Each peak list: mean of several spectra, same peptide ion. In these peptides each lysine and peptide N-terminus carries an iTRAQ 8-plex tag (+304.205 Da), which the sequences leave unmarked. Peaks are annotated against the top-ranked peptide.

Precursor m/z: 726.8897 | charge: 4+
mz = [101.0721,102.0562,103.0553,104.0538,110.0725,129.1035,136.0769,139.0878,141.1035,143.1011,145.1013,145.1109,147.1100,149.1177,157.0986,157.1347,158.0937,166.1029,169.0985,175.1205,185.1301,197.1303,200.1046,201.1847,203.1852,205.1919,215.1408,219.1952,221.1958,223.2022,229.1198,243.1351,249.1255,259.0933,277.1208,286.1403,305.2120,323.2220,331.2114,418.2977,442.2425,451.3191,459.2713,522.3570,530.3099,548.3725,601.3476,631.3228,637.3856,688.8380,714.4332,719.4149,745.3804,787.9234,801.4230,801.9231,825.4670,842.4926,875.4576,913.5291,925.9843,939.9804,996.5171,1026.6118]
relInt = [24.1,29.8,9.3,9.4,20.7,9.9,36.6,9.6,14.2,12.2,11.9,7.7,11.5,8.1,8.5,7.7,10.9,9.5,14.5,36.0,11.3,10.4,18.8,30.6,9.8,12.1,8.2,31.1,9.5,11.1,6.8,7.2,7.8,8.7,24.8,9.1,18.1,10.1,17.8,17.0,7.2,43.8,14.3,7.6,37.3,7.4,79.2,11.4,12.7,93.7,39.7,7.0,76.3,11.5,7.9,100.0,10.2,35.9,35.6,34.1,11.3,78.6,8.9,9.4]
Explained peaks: 175.1205 is y1, 331.2114 is y3, 459.2713 is y4, 530.3099 is y5, 601.3476 is y6, 714.4332 is y7, 842.4926 is y8, 913.5291 is y9, 1026.6118 is y10, 631.3228 is b9²⁺, 688.8380 is b10²⁺, 745.3804 is b11²⁺, 801.9231 is b12²⁺, 875.4576 is b13²⁺, 939.9804 is b14²⁺, 996.5171 is b15²⁺, 158.0937 is y1-NH3, 442.2425 is y4-NH3, 825.4670 is y8-NH3, 129.1035 is internal GV-CO, 157.0986 is internal GV, 157.1347 is internal IA-CO, 185.1301 is internal IA, 200.1046 is internal AQ, 215.1408 is internal EI-CO, 229.1198 is internal EV, 243.1351 is internal EI, 249.1255 is internal FE-CO, 259.0933 is internal EE, 277.1208 is internal FE, 101.0721 is Q immonium, 102.0562 is E immonium, 305.2120 is whole tag
Sequences that fit:
#1 GEEVSRPSDDILFEIAQLAAQGVR (prob. 99%)
Formula: C119[13C]7H206N35[15N]O42; Theoretical neutral mass: 2903.5296 Da; Bond coverage: 14 of 23; Species: Escherichia coli

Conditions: Species: Escherichia coli. Fragmentation: HCD.